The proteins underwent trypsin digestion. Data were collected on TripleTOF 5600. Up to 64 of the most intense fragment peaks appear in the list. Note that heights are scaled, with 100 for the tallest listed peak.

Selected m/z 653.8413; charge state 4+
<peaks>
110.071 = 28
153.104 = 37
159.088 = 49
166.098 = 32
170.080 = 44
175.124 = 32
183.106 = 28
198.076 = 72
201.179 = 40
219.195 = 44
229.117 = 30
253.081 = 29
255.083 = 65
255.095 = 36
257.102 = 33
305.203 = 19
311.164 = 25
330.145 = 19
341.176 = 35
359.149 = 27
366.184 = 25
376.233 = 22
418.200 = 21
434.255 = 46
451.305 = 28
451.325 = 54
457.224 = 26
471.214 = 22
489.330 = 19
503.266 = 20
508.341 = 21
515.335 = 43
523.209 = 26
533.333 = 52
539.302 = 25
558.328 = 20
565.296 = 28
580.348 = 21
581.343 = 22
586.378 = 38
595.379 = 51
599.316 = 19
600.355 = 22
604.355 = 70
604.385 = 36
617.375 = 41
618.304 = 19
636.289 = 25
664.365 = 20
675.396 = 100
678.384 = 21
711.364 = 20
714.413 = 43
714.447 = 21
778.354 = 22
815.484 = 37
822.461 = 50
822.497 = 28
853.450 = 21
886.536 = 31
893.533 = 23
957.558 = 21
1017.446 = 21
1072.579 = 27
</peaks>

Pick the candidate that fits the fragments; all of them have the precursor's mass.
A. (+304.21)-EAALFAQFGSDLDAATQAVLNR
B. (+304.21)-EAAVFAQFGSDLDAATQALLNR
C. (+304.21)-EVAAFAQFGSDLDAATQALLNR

C
b and y ions with a match: 1 for A, 9 for B and 11 for C.

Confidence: 99%
Ions assigned:
ion	m/z
b(4)	675.40
b(3)	604.36
b(2)	533.33
b(5)	822.46
b(1)	434.26
y(4)	515.34
y(6)	714.41
y(5)	586.38
y(7)	815.48
y(10)	1072.58
y(9)	957.56